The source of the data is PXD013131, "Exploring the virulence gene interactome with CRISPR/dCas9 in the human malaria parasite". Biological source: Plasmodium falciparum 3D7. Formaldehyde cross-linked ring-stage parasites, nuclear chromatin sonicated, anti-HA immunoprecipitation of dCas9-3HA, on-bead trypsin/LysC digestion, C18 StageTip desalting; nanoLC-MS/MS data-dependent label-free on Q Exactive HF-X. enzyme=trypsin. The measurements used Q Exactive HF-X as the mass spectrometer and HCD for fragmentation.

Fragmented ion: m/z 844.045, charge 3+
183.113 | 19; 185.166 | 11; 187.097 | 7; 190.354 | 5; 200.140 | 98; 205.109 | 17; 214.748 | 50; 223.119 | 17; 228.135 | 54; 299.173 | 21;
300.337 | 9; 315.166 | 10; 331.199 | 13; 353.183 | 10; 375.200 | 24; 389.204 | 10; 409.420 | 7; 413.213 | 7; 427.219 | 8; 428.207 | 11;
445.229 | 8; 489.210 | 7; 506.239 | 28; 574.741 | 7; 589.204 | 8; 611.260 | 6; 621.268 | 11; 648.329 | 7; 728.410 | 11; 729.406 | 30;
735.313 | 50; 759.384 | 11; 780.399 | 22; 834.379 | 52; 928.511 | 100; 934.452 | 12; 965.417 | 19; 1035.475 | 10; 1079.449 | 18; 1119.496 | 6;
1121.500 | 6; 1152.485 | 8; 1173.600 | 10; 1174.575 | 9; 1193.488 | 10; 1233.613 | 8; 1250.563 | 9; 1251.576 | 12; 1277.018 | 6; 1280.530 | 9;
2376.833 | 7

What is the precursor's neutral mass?
Multiplying (m/z − 1.00728) by 3 gives a neutral mass of 2529.113 Da.

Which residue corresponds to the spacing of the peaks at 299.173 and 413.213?
Observed difference: 114.040. Matching residue: asparagine (N). Residue mass: 114.043.

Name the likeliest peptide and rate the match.
NLANLNHSGNTNSNNMVNDMNNK
How sure: confident
Not ruled out: none found

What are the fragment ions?
a2 at 200.140, b2 at 228.135, b3 at 299.173, y3 at 375.200, b7++ at 389.204, b4 at 413.213, y4-NH3 at 489.210, y4 at 506.239, y5 at 621.268, y6 at 735.313, b7-H2O at 759.384, y7 at 834.379, y8 at 965.417, y9 at 1079.449, b11-NH3 at 1119.496, y10 at 1193.488, b12 at 1250.563, b12 isotope at 1251.576, y11 at 1280.530